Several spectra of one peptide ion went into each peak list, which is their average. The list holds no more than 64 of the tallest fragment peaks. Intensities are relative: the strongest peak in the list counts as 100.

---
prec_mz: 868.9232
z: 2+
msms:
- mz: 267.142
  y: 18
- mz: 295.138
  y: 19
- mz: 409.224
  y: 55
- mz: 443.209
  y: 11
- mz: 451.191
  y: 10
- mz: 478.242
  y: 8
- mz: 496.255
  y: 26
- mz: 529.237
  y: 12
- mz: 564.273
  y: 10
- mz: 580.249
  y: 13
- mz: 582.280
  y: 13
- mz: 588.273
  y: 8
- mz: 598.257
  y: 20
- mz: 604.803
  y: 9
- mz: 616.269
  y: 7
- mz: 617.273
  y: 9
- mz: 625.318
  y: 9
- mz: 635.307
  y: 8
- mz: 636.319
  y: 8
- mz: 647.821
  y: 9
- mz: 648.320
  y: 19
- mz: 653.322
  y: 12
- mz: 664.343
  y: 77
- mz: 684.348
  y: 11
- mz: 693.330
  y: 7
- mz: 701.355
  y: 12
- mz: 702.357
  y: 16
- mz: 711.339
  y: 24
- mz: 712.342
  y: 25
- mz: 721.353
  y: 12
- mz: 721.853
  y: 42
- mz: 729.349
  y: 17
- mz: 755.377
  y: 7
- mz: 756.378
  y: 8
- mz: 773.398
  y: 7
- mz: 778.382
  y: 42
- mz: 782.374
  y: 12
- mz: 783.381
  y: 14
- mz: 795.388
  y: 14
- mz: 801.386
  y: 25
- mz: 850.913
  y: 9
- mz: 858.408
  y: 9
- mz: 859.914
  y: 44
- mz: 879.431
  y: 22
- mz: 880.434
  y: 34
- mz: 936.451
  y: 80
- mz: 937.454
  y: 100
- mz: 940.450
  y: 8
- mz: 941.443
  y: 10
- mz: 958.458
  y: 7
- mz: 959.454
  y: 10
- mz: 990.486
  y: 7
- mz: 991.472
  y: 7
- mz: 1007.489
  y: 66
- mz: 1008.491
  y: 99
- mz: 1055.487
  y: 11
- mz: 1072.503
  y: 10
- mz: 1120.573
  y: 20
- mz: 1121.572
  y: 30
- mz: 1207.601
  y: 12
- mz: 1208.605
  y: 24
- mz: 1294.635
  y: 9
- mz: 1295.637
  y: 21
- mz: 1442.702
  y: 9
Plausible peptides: {"FFFSSLAGTN[+0.9840]PASPHR": "99%"}
Theoretical neutral mass: 1735.8318 Da
Stretches of unproven order: P11-A12, P14-R16
Fragment matches: 267.142 [a2], 295.138 [b2], 409.224 [y3], 478.242 [y4-H2O], 496.255 [y4], 529.237 [b4], 588.273 [a5], 598.257 [b5-H2O], 604.803 [y12++], 616.269 [b5], 648.320 [y13++], 664.343 [y6], 701.355 [a6], 711.339 [b6-H2O], 721.853 [y14++], 729.349 [b6], 782.374 [b7-H2O], 795.388 [y15++], 859.914 [p-H2O++], 880.434 [y8], 937.454 [y9], 940.450 [b9-H2O], 941.443 [b9-H2O 13C], 958.458 [b9], 990.486 [y10-H2O], 991.472 [y10-NH3], 1008.491 [y10], 1055.487 [b10-H2O], 1121.572 [y11], 1208.605 [y12], 1295.637 [y13], 1442.702 [y14]

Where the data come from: The sample originates from Zea mays. Fragmentation type: CID.